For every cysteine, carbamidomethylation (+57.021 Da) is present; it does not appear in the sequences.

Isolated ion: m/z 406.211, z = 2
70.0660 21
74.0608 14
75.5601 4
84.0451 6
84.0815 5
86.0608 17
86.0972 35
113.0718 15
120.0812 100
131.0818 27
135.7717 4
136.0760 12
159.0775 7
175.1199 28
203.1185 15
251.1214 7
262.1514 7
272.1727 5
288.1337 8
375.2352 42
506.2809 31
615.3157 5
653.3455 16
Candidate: GTFMLSR (very strong)
Chemical formula: C35H58N10O10S | Monoisotopic mass: 810.4058 Da | Bonds covered: 5 of 6 | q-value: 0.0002 | Order not shown by the fragments: G1-T2
Explained peaks: 175.1199 = y1+, 262.1514 = y2+, 375.2352 = y3+, 506.2809 = y4+, 653.3455 = y5+, 159.0775 = b2+, 288.1337 = b3-H2O+, 131.0818 = a2+, 74.0608 = immonium T, 86.0972 = immonium L/I, 120.0812 = immonium F

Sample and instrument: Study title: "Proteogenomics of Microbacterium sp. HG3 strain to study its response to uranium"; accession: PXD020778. The sample originates from Microbacterium sp. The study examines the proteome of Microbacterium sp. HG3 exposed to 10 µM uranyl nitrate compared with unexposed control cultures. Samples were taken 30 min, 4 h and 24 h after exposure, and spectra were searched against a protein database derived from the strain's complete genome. Sample conditions: strain: HG3. The proteins were cleaved with trypsin. What were the spectra measured on? Q Exactive HF.